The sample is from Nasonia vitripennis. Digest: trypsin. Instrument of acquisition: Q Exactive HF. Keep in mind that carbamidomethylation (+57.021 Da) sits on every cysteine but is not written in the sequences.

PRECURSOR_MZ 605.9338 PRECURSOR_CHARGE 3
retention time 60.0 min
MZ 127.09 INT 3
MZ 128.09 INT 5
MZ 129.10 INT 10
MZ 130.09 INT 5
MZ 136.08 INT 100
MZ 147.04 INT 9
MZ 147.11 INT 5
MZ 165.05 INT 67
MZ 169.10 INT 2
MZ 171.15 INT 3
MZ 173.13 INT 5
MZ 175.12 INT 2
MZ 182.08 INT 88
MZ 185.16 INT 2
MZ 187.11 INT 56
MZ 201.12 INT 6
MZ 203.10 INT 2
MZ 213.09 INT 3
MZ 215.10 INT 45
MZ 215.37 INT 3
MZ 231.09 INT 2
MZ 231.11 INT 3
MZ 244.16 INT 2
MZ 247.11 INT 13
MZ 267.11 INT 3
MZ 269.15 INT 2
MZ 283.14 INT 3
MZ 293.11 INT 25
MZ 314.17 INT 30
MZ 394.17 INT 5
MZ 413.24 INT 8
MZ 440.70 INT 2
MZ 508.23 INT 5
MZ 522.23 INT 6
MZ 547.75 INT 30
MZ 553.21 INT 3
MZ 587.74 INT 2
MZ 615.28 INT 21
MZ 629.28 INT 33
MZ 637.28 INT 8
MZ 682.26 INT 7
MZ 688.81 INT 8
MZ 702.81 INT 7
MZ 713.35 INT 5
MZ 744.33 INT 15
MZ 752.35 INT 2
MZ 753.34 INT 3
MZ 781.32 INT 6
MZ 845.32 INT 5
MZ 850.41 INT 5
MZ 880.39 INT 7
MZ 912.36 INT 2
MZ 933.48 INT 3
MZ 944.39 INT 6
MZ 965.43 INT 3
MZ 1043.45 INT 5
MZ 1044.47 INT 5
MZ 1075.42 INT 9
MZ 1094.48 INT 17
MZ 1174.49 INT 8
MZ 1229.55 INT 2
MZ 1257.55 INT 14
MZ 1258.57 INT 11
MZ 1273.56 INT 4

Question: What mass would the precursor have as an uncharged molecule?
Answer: 1814.780 Da = 3 × (m/z − 1.00728).

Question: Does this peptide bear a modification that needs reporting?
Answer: Nope.

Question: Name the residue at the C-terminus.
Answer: Y (tyrosine).

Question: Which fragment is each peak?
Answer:
- 182.08: y1
- 215.10: b2
- 314.17: b3
- 413.24: b4
- 713.35: b6
- 850.41: b7
- 1094.48: b9
- 547.75: b9^2
- 1257.55: b10
- 629.28: b10^2
- 702.81: b11^2
- 753.34: b12^2
- 293.11: y2-H2O
- 744.33: b12-H2O^2
- 187.11: a2
- 1229.55: a10
- 553.21: int. YHHD
- 136.08: imm. Y

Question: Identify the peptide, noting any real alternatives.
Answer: DVVVYHHDEYFTEY (firm)

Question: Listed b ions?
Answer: b2, b3, b4, b6, b7, b9, b10, b11 and b12.

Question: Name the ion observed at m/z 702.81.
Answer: m/z 702.81 is labelled b11^2, which refers to the first 11 residues (DVVVYHHDEYF), charge 2+.

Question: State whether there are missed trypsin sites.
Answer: No site was missed.